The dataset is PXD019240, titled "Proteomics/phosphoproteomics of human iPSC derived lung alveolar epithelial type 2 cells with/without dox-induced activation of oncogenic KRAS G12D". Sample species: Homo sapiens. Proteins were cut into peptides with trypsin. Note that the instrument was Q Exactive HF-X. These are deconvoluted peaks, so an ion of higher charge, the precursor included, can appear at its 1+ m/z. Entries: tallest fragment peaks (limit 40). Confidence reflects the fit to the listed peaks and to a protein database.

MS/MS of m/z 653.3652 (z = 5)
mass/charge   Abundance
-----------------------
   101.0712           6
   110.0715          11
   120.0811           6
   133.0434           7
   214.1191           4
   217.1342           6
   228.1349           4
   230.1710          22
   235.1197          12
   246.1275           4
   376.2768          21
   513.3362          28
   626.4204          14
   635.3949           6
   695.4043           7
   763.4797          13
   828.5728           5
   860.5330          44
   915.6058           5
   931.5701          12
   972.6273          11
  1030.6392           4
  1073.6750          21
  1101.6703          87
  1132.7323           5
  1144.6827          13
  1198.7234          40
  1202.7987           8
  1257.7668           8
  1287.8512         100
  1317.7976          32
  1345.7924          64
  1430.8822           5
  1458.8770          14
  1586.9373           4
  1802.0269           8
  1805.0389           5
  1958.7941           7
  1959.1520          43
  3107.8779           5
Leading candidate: [TMT6plex]-LK[TMT6plex]QSGEPFLQDGSC[Carbamidomethyl]INVAPHLHK[TMT6plex], 99%
PTMs: a TMT 6/10/11-plex tag on the N-terminus, a TMT 6/10/11-plex tag on K2, carbamidomethylation on C14 and a TMT 6/10/11-plex tag on K23; Chemical formula: C137[13C]12H239N36[15N]3O40S; Intensity explained: 72%; Bond coverage: 17 of 22; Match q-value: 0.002; Protein: Lysine-specific demethylase 3B (KDM3B, Q7LBC6); Position in protein: 891-913; Observed mass: 3261.790 Da
Peak identities: 1101.6703: b6 | 1345.7924: b8 | 860.5330: y5 | 1198.7234: b7 | 1317.7976: a8 | 513.3362: y2 | 230.1710: whole tag | 376.2768: y1 | 1073.6750: a6 | 626.4204: y3 | 1458.8770: b9 | 1144.6827: y8 | 763.4797: y4 | 931.5701: y6 | 235.1197: PH internal | 110.0715: immonium H | 972.6273: b5 | 1257.7668: y9 | 133.0434: immonium C(cam) | 101.0712: immonium Q | 120.0811: immonium F | 828.5728: b3 | 915.6058: b4 | 1430.8822: a9 | 1030.6392: y7 | 1586.9373: b10 | 214.1191: NV internal | 228.1349: IN internal